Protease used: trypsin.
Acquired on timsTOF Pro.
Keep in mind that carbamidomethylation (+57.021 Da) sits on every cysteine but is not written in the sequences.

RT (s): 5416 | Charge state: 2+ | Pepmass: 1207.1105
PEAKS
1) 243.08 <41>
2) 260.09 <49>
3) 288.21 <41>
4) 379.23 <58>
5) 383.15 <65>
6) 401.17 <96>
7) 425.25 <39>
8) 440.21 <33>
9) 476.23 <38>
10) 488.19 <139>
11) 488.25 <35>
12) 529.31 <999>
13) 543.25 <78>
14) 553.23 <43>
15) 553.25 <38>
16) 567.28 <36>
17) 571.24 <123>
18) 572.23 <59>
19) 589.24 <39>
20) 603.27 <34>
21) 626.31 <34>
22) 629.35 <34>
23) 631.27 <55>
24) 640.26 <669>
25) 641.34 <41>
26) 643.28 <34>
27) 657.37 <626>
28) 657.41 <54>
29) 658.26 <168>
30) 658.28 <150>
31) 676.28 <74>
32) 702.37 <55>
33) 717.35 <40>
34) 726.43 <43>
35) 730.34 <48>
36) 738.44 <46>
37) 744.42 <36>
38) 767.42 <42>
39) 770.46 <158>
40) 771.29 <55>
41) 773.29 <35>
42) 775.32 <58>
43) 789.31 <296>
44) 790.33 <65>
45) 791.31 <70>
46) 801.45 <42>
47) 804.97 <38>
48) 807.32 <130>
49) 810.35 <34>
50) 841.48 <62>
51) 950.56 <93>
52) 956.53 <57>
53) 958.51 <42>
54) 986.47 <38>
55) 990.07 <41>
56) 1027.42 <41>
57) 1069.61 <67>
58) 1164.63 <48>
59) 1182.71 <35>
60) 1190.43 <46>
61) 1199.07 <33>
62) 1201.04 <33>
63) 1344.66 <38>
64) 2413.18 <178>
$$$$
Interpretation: DGSIVTSM(ox)PVLDLIDAIQPGSIR
Estimated confidence: high, 90%
PTMs: oxidation on M8
Backbone bonds with an ion: 7 of 22
Residues whose order the peaks leave open: D1-S3, I4-L13, P19-R23
Peak labels: 260.09 [b3], 529.31 [y5], 657.37 [y6], 770.46 [y7], 841.48 [y8], 956.53 [y9], 1069.61 [y10], 1344.66 [b13]